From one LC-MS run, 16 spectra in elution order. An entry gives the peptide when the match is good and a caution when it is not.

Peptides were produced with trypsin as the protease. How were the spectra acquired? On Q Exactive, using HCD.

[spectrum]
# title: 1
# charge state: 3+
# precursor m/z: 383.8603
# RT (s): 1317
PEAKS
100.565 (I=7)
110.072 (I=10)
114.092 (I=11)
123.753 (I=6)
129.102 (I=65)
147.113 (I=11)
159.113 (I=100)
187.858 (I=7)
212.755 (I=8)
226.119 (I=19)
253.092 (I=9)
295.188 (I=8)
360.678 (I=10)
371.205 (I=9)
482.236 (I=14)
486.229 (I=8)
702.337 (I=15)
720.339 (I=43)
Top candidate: unknown

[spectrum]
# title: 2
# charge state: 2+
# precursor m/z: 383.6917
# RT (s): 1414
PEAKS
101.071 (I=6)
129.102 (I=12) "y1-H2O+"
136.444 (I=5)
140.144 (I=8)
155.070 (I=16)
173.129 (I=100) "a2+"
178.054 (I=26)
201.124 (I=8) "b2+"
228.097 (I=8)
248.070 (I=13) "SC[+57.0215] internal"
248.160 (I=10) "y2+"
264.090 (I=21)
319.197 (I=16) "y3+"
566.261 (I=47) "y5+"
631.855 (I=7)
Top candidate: TVSC[+57.0215]ATK, 55%; alternatively something unlisted, 45%

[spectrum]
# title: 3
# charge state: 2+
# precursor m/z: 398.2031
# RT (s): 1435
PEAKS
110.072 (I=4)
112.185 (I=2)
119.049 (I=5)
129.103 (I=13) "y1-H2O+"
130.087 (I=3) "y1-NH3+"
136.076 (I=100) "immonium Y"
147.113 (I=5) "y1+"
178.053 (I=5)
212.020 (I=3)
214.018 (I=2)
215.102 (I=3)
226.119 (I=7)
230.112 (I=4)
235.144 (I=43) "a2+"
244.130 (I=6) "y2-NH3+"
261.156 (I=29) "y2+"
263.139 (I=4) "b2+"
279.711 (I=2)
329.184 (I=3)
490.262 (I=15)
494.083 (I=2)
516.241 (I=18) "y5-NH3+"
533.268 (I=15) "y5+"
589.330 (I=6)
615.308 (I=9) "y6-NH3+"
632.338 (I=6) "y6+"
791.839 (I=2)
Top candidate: YVNASNK, 75%; alternatively something unlisted, 25%

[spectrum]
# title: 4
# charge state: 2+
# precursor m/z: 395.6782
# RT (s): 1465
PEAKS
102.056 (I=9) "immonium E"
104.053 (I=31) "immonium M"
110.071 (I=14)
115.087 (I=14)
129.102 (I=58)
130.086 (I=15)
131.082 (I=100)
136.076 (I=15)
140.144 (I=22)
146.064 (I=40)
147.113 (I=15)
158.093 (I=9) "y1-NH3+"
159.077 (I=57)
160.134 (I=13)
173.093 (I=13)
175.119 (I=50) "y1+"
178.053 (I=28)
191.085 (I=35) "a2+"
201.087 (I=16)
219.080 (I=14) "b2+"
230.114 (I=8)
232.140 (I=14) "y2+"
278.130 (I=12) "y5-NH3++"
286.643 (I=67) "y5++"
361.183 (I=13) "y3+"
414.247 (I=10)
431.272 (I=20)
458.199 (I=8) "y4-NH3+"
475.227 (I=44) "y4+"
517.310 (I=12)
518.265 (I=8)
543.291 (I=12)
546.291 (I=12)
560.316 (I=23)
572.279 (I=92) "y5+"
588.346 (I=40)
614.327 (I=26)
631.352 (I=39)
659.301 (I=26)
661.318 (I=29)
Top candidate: MSPNEGR, 98%

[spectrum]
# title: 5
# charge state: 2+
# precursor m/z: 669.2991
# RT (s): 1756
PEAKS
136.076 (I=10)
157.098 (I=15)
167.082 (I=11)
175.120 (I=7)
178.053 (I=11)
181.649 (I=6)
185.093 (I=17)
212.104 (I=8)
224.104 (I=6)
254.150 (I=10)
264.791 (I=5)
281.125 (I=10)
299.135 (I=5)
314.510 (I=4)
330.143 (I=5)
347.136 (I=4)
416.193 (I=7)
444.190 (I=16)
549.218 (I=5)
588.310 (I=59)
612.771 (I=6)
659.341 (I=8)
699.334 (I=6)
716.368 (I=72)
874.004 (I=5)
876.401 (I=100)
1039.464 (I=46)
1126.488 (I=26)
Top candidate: no peptide assigned

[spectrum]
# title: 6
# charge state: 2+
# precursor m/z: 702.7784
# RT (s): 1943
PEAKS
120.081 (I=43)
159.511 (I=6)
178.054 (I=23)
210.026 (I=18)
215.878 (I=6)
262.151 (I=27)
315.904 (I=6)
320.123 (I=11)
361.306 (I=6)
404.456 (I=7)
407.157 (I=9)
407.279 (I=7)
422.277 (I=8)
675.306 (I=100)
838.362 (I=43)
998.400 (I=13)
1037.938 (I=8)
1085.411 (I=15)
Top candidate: not identified

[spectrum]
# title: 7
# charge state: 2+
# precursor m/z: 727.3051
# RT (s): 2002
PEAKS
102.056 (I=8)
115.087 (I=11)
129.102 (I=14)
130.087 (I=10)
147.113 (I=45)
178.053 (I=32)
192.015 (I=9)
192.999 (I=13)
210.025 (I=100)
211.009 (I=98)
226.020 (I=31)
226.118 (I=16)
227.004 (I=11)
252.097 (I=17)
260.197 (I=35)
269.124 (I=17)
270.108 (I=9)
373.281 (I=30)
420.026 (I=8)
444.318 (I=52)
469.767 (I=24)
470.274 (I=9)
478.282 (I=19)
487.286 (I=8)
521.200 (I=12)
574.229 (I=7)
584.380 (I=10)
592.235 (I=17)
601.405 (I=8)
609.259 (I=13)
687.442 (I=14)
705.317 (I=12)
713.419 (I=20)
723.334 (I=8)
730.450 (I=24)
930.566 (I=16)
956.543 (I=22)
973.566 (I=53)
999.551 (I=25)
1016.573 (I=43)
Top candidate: no reliable match

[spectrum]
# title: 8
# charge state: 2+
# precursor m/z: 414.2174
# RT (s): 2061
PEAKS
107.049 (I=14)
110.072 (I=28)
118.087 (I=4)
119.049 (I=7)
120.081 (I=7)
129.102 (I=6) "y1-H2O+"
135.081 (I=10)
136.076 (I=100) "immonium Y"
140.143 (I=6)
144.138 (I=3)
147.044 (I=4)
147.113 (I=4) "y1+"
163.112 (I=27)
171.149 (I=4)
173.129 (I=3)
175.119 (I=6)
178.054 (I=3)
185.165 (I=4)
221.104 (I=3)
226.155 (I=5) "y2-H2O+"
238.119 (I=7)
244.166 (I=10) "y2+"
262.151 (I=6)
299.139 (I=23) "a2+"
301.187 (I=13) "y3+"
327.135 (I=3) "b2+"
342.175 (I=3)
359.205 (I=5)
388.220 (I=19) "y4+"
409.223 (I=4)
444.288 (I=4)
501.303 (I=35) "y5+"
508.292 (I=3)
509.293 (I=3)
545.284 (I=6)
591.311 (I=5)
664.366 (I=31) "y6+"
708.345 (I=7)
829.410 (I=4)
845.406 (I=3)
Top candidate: YYLSGPK, 98%

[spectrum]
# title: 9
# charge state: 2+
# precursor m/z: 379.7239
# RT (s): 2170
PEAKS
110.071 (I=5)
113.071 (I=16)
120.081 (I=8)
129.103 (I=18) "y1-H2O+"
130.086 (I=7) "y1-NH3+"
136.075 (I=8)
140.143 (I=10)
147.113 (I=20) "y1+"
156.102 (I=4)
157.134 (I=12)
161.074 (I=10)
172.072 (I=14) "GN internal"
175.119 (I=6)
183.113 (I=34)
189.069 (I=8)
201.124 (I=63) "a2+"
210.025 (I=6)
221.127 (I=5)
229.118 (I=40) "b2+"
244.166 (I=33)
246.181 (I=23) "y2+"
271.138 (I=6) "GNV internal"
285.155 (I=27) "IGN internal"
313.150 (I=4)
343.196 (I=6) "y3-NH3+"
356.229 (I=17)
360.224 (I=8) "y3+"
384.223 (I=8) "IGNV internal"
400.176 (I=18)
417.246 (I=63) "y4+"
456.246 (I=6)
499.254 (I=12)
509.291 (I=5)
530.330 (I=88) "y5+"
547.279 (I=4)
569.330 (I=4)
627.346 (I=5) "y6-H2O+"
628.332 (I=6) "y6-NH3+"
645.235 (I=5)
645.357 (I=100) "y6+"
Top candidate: LDIGNVK, 98%

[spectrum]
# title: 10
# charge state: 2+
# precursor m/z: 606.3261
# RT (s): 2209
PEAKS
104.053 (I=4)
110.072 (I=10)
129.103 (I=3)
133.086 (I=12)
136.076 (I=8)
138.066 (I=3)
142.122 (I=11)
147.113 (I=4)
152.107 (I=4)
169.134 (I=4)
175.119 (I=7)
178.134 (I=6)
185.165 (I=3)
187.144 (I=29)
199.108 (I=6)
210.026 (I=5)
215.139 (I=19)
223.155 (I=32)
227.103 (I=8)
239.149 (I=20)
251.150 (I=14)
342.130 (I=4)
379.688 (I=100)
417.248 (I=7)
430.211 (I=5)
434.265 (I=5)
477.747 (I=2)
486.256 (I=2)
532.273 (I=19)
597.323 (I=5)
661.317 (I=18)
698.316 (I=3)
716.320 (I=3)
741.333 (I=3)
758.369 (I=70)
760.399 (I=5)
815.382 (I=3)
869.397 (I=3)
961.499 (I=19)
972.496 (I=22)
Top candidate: unidentified

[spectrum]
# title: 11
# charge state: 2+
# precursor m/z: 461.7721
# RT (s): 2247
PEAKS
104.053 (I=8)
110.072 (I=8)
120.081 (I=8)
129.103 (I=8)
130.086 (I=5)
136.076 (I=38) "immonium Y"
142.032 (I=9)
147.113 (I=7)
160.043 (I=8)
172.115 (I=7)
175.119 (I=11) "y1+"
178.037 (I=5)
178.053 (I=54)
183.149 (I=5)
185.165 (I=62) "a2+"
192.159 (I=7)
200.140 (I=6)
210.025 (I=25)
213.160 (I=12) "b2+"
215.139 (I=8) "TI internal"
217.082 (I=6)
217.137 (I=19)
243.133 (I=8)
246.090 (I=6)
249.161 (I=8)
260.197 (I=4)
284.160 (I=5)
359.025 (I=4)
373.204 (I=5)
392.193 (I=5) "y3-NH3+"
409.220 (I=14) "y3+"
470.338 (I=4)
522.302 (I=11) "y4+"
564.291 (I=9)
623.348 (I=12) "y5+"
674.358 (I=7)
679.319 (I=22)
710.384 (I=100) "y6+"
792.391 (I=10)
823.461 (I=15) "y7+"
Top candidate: VLSTIAYR, 95%

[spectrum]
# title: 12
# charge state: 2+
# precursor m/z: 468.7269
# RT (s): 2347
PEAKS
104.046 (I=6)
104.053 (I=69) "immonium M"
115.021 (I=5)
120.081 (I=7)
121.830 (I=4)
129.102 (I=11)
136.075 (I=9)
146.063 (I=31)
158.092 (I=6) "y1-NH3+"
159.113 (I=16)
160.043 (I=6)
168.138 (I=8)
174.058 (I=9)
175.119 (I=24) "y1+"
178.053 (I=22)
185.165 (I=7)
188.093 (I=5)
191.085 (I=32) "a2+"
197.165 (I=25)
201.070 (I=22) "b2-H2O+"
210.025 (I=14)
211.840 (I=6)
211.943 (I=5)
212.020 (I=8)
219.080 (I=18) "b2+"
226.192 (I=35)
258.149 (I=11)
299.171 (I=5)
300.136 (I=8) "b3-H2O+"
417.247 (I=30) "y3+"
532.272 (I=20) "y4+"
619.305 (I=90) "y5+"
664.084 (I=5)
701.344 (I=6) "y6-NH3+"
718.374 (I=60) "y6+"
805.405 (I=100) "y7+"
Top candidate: MSVSDLER, 99%

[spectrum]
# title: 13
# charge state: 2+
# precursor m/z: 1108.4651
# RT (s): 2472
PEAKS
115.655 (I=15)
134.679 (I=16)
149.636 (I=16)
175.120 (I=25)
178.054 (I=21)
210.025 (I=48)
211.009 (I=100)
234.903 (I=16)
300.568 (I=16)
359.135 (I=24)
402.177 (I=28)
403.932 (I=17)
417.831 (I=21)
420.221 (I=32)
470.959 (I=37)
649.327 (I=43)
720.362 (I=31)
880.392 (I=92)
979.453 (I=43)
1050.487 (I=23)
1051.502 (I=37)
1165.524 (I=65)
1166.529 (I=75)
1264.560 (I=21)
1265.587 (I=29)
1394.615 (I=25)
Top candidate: no peptide assigned

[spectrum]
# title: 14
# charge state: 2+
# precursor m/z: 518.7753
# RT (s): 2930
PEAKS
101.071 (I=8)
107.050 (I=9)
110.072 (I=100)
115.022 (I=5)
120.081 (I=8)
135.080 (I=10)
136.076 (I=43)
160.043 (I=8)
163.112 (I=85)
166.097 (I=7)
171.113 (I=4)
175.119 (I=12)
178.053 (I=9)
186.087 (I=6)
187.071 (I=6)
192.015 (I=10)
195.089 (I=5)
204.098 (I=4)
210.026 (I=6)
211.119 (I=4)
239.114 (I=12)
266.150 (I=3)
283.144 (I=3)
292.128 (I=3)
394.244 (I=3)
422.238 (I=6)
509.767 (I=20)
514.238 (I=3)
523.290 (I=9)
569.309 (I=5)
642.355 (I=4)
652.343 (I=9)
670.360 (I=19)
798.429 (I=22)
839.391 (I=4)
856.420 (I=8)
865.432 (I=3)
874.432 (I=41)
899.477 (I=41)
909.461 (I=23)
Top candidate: no peptide assigned

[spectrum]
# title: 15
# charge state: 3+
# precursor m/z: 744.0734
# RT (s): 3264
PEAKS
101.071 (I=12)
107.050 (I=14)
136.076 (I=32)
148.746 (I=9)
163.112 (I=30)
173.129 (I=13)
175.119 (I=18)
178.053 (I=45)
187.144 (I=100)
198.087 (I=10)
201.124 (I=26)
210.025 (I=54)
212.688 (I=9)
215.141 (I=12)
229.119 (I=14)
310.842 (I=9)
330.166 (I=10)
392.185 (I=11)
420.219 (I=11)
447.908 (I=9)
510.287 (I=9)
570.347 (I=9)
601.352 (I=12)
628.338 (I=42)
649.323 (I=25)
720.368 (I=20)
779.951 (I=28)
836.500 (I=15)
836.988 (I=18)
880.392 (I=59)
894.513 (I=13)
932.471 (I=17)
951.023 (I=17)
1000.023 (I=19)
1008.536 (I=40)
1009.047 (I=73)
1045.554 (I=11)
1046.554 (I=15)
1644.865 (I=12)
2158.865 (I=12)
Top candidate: unidentified

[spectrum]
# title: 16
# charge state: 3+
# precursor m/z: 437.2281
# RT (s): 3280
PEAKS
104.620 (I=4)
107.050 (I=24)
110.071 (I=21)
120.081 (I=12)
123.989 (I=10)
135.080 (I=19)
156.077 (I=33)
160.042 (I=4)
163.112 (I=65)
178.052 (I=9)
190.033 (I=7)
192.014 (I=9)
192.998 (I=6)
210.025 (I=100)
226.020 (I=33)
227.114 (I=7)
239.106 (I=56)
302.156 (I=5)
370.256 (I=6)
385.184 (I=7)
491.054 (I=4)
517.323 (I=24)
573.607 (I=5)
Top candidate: unidentified